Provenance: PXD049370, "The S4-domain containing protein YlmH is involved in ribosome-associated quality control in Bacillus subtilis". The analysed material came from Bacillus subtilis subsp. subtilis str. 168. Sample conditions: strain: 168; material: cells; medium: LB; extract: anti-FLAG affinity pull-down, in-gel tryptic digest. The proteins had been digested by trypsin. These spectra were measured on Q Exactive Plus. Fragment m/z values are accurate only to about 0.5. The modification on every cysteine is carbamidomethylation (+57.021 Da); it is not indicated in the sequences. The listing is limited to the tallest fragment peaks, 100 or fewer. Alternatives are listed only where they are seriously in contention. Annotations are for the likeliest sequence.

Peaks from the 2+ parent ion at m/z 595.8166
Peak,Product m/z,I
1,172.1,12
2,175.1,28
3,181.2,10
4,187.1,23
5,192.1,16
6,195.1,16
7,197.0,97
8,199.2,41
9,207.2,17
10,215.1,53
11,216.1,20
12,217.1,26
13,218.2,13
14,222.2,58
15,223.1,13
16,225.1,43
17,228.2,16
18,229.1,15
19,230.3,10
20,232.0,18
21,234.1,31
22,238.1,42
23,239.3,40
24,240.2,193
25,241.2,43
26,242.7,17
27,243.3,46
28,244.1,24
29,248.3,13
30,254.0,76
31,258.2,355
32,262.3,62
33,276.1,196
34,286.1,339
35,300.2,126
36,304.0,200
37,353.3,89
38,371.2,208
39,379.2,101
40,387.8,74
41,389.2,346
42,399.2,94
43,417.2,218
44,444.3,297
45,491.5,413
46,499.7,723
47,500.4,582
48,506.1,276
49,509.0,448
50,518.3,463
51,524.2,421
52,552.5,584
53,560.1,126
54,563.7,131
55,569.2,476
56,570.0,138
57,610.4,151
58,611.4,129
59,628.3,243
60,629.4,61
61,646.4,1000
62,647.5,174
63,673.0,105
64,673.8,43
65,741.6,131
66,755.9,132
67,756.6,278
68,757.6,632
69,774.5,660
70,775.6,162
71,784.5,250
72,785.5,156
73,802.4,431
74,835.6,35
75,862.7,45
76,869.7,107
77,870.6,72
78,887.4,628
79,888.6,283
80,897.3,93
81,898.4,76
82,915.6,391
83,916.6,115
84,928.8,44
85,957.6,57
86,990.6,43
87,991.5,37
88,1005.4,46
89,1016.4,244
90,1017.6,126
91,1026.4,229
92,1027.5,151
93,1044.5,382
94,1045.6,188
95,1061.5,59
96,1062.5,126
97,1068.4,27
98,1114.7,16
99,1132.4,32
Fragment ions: b2 (175.1), y2 or a3 (276.1), b3-18 (286.1), b3 (304.0), y3-18 (371.2), y6(2+) (387.8), y3 (389.2), b4-18 (399.2), b4 (417.2), y7(2+) (444.3), y8(2+) (509.0), y4 (518.3), y9(2+) (552.5), y5-18 (628.3), y5 (646.4), y5 isotope (647.5), y6 (774.5), y6 isotope (775.6), b7-18 (784.5), b7-18 isotope (785.5), b7 (802.4), y7 (887.4), b8 (915.6), b8 isotope (916.6), y8 (1016.4), y8 isotope (1017.6), b9-18 (1026.4), b9 (1044.5), b9 isotope (1045.6)
Peptide call: SSELQKEIEK, probability 99%
Theoretical neutral mass: 1189.6190 Da
Precursor error: -0.3 ppm
Intensity explained: 52%
Bond coverage: 9 of 9
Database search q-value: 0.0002
Measured neutral mass: 1189.619 Da
Order not shown by the fragments: none